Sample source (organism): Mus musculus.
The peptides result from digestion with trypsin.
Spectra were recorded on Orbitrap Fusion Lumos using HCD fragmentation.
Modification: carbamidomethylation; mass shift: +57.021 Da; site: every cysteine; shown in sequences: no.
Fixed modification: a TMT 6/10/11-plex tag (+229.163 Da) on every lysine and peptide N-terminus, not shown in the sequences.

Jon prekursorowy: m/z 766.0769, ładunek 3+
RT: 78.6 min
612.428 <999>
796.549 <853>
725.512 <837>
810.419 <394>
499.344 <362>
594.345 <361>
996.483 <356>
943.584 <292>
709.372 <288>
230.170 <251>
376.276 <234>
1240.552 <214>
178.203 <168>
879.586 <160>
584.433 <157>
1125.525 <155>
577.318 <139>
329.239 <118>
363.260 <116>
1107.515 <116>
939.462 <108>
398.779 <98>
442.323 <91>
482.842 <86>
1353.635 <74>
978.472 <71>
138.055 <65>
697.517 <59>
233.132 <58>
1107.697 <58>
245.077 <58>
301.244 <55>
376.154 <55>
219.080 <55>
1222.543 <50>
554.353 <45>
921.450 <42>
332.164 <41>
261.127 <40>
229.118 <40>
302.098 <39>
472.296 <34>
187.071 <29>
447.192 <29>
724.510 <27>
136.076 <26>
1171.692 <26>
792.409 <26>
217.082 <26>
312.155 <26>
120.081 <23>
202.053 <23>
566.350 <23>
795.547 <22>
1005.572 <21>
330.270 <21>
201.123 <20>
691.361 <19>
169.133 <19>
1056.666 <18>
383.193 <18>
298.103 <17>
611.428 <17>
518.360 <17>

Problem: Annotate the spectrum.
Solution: 376.28 = y1 +K; 594.35 = y2 +W[Dioxidation]; 709.37 = y3 +D; 810.42 = y4 +T; 939.46 = y5 +E; 996.48 = y6 +G; 1125.53 = y7 +E; 1240.55 = y8 +D; 1353.64 = y9 +I; 329.24 = b1 +V; 442.32 = b2 +L; 499.34 = b3 +G; 612.43 = b4 +I; 725.51 = b5 +L; 796.55 = b6 +A; 943.58 = b7 +M[Oxidation]; 1056.67 = b8 +I; 1171.69 = b9 +D; 577.32 = y2-NH3; 691.36 = y3-H2O; 792.41 = y4-H2O; 921.45 = y5-H2O; 978.47 = y6-H2O; 1107.52 = y7-H2O; 1222.54 = y8-H2O; 879.59 = b7-CH4SO; 1107.70 = b9-CH4SO; 301.24 = a1; 584.43 = a4; 697.52 = a5; 187.07 = int EG; 201.12 = int ID-CO; 217.08 = int TD; 219.08 = int AM[Oxidation]; 229.12 = int ID; 233.13 = int M[Oxidation]I-CO; 245.08 = int DE; 261.13 = int M[Oxidation]I; 302.10 = int DEG; 332.16 = int LAM[Oxidation]; 376.15 = int M[Oxidation]ID; 447.19 = int AM[Oxidation]ID; 230.17 = tag ion

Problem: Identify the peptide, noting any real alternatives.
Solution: {"VLGILAM[Oxidation]IDEGETDW[Dioxidation]K": "90%"}

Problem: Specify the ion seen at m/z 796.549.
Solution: The ion observed at m/z 796.549 is b6. It represents the first 6 residues (VLGILA), charge 1+.

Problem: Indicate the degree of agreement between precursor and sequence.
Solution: That is an error of +0.6 ppm, since the calculated m/z is 766.0764.

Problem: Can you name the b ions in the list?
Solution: b1, b2, b3, b4, b5, b6, b7, b8 and b9.